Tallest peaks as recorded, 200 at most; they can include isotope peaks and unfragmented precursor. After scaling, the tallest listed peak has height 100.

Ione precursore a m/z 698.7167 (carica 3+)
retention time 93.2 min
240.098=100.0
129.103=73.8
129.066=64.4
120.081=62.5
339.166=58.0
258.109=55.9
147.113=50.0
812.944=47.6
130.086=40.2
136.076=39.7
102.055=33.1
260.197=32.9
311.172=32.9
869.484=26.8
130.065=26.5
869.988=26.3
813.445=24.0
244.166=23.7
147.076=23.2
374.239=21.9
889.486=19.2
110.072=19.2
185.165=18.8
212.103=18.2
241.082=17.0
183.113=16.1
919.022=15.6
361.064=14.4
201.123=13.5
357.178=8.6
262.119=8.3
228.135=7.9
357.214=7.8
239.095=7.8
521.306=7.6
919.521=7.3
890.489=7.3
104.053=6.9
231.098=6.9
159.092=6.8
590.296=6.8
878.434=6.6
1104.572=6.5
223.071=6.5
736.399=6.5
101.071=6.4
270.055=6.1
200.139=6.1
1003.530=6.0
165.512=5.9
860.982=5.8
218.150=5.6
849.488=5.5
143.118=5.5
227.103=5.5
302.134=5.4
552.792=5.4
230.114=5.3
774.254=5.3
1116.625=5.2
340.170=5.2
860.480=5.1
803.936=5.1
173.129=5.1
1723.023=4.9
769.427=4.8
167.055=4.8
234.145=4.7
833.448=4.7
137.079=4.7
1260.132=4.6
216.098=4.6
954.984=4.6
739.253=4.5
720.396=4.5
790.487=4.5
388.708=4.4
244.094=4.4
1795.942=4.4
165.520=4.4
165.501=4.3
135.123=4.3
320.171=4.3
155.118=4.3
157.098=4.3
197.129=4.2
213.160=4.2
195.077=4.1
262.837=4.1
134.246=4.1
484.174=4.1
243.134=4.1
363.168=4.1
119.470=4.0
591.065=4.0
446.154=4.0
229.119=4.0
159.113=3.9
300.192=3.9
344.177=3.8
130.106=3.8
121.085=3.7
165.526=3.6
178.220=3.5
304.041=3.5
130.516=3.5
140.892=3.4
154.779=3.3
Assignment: EQVLSVSRAFQINTFNLK, probability 99%
PTMs: none | Elemental formula: C94H152N26O28 | Error: +0.6 ppm | Matched intensity: 61% | Cleavages seen: 10 of 17 | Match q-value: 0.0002 | Protein's organism: Mus musculus | Stretches of unproven order: E1-Q2, V6-Q11, N13-T14
Peak labels:
240.098: b2-H2O
129.103: y1-H2O
120.081: immonium F
339.166: b3-H2O
258.109: b2
147.113: y1
812.944: y14++
130.086: y1-NH3
102.055: a1
260.197: y2
869.484: y15++
869.988: y15++ isotope
813.445: y14++ isotope
374.239: y3
185.165: VL-CO internal
241.082: b2-NH3
183.113: LS-H2O internal
919.022: y16++
201.123: LS internal
357.178: b3
262.119: FN internal
228.135: QV internal
357.214: y3-NH3
521.306: y4
919.521: y16++ isotope
736.399: y6
101.071: immonium Q
200.139: QV-CO internal
860.982: y15-H2O++ isotope
849.488: y7
230.114: a2
340.170: b3-H2O isotope
860.480: y15-H2O++
803.936: y14-H2O++
173.129: LS-CO internal
769.427: y13++
216.098: NT internal
213.160: VL internal
363.168: NTF internal
300.192: VLS internal
130.106: y1-H2O isotope
121.085: immonium F isotope

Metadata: The sample is from Mus musculus. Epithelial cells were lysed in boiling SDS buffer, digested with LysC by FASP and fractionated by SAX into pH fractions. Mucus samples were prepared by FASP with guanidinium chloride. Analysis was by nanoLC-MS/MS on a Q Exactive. Peptide fragmentation: HCD.